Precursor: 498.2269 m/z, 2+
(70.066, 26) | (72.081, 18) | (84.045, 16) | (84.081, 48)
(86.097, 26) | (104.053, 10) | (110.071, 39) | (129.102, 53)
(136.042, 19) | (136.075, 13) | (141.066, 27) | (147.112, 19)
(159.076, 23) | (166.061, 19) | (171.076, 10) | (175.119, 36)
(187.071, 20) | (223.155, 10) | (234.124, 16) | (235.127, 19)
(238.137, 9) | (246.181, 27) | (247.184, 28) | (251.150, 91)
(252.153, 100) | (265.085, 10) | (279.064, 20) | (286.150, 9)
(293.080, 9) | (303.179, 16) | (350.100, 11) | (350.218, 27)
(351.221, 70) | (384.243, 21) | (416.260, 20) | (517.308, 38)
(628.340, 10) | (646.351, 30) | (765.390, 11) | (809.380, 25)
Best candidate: ADM[+31.9898]ETLQR
Confidence: fairly high
Mods: dioxidation on M3
Monoisotopic mass: 994.4390 Da
Precursor error: +0.3 ppm
From protein: Threonine--tRNA ligase 1, cytoplasmic (Tars1, Q9D0R2)
Species: Mus musculus
Order not shown by the fragments: A1-D2
Annotation:
175.119: y1
303.179: y2
416.260: y3
517.308: y4
646.351: y5
809.380: y6
187.071: b2
350.100: b3
286.150: y2-NH3
628.340: y5-H2O
159.076: a2
84.045: E-H2O immonium
86.097: L/I immonium
104.053: M immonium

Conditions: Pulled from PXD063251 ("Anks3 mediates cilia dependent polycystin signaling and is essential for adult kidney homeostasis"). The sample material stems from Mus musculus. The study asks how Anks3 mediates cilia-dependent polycystin signaling in the kidney. Anks3 was immunoprecipitated from primary kidney cell cultures of an inducible Pkd1 conditional mouse line, with (Pkd1 knockout) or without (wild type) in vitro doxycycline induction, three mice each. The Anks3 interactors and phosphorylation changes were compared by label-free proteomics. Conditions of this sample: strain: Pkd1 flox/flox; Pax8rtTA; TetOCre; material: primary kidney cell culture; extract: anti-Anks3 immunoprecipitate, 75 kDa gel band. Cleaved with trypsin. The mass spectrometer used for acquisition was Q Exactive Plus.